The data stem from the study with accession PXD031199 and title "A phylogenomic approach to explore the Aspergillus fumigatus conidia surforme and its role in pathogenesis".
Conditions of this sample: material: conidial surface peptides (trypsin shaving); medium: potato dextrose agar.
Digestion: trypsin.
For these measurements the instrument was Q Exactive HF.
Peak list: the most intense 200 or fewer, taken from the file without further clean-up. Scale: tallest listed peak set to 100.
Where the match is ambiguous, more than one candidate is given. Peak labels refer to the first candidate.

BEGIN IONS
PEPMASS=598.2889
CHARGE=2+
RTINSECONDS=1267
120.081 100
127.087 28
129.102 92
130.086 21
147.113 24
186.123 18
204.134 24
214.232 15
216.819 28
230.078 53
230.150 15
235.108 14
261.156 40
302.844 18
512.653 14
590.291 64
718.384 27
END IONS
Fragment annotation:
m/z 120.081: immonium F
m/z 129.102: y1-H2O
m/z 130.086: y1-NH3
m/z 147.113: y1
m/z 186.123: y2-H2O
m/z 204.134: y2
m/z 230.078: b3
m/z 230.150: internal TK
m/z 261.156: y3
m/z 590.291: y7
m/z 718.384: y8
Proposed peptide: GGDFTKGNGTGGK
Est. probability: 99%
Formula: C49H78N16O19
Precursor error: +0.3 ppm
Backbone bonds with an ion: 6 of 12
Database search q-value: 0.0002
Measured neutral mass: 1194.563 Da
Peptide ends: one end was not made by the enzyme
Residues whose order the peaks leave open: G1-D3, F4-T5, G7-T10